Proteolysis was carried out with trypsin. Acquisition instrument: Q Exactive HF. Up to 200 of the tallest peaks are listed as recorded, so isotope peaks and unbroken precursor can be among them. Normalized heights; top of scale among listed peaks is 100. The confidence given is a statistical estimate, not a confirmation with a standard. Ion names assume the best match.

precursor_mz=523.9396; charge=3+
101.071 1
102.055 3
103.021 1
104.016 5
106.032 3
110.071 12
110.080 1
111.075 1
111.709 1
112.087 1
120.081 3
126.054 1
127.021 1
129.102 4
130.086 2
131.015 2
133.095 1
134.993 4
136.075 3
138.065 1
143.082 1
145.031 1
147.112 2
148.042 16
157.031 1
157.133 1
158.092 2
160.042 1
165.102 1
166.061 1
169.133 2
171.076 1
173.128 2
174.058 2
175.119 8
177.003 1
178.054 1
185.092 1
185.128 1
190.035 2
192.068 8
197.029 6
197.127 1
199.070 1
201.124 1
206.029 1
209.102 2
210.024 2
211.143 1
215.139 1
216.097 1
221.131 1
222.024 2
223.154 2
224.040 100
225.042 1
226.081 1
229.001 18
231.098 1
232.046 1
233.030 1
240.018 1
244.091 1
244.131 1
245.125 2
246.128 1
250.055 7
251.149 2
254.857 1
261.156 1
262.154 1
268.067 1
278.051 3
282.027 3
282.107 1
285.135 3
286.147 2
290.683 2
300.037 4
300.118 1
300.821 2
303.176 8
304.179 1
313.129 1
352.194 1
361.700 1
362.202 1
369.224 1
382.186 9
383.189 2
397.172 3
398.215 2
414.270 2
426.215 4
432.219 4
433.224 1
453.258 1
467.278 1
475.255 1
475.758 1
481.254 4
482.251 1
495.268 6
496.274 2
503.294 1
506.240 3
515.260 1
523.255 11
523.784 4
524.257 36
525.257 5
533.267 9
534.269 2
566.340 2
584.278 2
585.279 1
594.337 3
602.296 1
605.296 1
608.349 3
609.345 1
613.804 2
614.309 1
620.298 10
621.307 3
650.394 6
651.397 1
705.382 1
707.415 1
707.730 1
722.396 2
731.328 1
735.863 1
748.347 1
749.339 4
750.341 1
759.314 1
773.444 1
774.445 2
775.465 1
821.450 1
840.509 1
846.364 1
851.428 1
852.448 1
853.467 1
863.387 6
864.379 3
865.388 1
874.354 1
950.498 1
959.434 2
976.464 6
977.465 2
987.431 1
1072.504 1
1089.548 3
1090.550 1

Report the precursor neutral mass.
1568.797 Da, from (m/z − 1.00728) × 3.

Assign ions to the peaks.
175.119 y1 +R, 303.176 y2 +Q, 432.219 y3 +E, 533.267 y4 +T, 620.298 y5 +S, 749.339 y6 +E, 863.387 y7 +N, 976.464 y8 +I, 1089.548 y9 +I, 613.804 y10^2 +H, 735.863 y12^2 +PF, 197.127 b2 +VP, 481.254 b4 +FH, 594.337 b5 +I, 707.415 b6 +I, 950.498 b8 +NE, 158.092 y1-NH3, 286.147 y2-NH3, 515.260 y4-H2O, 602.296 y5-H2O, 731.328 y6-H2O, 846.364 y7-NH3, 959.434 y8-NH3, 605.296 y10-NH3^2, 169.133 a2, 453.258 a4, 566.340 a5, 382.186 internal-PFH, 398.215 internal-FHI, 495.268 internal-PFHI, 608.349 internal-PFHII, 722.396 internal-PFHIIN, 101.071 Imm-Q, 102.055 Imm-E, 110.071 Imm-H, 112.087 Imm-R-NH3, 120.081 Imm-F, 111.075 Imm-H iso1, 304.179 y2 iso1, 383.189 internal-PFH iso1, 433.224 y3 iso1, 496.274 internal-PFHI iso1, 534.269 y4 iso1, 614.309 y10^2 iso1, 621.307 y5 iso1, 750.341 y6 iso1, 977.465 y8 iso1, 1090.550 y9 iso1

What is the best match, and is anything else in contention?
1. VPFHIINESTEQR [confident]